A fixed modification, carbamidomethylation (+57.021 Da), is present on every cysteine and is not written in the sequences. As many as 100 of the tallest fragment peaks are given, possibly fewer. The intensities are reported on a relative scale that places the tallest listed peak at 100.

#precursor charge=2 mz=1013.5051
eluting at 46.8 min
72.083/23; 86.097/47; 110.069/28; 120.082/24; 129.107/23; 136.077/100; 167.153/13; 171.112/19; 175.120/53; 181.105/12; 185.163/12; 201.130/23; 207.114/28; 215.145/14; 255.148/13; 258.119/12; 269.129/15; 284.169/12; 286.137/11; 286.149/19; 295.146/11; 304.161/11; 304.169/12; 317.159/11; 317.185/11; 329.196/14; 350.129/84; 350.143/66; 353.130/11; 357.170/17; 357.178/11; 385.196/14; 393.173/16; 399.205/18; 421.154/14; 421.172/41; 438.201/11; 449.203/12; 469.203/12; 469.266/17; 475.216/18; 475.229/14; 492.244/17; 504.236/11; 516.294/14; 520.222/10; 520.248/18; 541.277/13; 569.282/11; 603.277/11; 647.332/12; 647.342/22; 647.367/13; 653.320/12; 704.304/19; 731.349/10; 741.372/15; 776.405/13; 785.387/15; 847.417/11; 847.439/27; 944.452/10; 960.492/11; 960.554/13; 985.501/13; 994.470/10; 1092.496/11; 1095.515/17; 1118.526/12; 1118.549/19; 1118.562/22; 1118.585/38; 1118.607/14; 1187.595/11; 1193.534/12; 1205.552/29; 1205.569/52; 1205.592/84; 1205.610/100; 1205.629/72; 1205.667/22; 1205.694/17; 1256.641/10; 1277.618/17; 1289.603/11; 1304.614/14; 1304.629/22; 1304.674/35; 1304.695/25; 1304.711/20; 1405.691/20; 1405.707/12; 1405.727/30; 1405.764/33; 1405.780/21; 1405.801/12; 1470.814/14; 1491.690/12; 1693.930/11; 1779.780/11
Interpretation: YADAVTTVSGTLAEMLVER
Confidence: 0.99
Alternative assignments: none
Monoisotopic mass: 2025.0089 Da | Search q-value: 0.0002 | Precursor neutral mass: 2024.996 Da
Explained peaks: 1205.610 = y11, 136.077 = imm. Y, 350.129 = b3, 175.120 = y1, 86.097 = imm. L/I, 421.172 = b4, 1118.585 = y10, 1405.727 = y13, 207.114 = a2, 847.439 = y7, 1304.695 = y12, 72.083 = imm. V, 286.149 = y2-H2O, 520.248 = b5, 492.244 = a5, 776.405 = y6, 647.367 = y5, 1187.595 = y11-H2O, 357.178 = int. ADAV, 603.277 = b6-H2O, 304.161 = y2

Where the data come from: Organism of origin: Streptomyces globisporus. Sample conditions: material: mycelium; setting: rhizosphere isolate of wild medicinal plants; medium: ISP-4 broth; time: 3 days growth; extract: intracellular proteins, tryptic digest. Digestion of the proteins employed trypsin. Which instrument? TripleTOF 5600.